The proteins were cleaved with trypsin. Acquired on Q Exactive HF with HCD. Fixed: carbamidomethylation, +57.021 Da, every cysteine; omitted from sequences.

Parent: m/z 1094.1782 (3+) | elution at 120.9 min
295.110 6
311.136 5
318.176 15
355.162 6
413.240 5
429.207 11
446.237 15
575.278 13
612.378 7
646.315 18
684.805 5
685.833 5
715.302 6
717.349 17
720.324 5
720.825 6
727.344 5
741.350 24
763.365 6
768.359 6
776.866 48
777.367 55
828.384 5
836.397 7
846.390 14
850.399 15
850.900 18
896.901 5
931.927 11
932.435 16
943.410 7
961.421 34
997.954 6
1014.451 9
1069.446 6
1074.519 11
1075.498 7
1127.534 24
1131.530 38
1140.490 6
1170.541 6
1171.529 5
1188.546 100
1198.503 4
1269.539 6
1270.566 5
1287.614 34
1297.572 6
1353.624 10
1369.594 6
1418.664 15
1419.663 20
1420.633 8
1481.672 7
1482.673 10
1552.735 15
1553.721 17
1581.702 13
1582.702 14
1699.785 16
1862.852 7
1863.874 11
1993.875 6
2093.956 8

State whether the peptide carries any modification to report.
No, none.

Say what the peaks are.
318.176 -> y(4), 446.237 -> y(5) +Q, 575.278 -> y(6) +E, 646.315 -> y(7) +A, 717.349 -> y(8) +A, 846.390 -> y(9) +E, 961.421 -> y(10) +D, 1074.519 -> y(11) +I, 1131.530 -> y(12) +G, 1188.546 -> y(13) +G, 1287.614 -> y(14) +V, 1418.664 -> y(15) +M, 1581.702 -> y(16) +Y, 413.240 -> b(4), 1014.451 -> b(9), 1127.534 -> b(10) +L, 1353.624 -> b(12) +PE, 1481.672 -> b(13) +Q, 741.350 -> b(13)^2, 1552.735 -> b(14) +A, 776.866 -> b(14)^2, 1699.785 -> b(15) +F, 850.399 -> b(15)^2, 1862.852 -> b(16) +Y, 931.927 -> b(16)^2, 1993.875 -> b(17) +M, 1075.498 -> b(19)^2 +VG, 429.207 -> y(5)-NH3, 828.384 -> y(9)-H2O, 943.410 -> y(10)-H2O, 1170.541 -> y(13)-H2O, 1171.529 -> y(13)-NH3, 768.359 -> b(14)-NH3^2, 295.110 -> int(YM), 311.136 -> int(FY), 355.162 -> int(PEQ), 777.367 -> b(14)^2 isotope, 850.900 -> b(15)^2 isotope, 932.435 -> b(16)^2 isotope, 1419.663 -> y(15) isotope, 1482.673 -> b(13) isotope, 1582.702 -> y(16) isotope

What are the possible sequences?
AIVEGEYDHLPEQAFYMVGGIDEAAEQGGKG
Match confidence: 0.99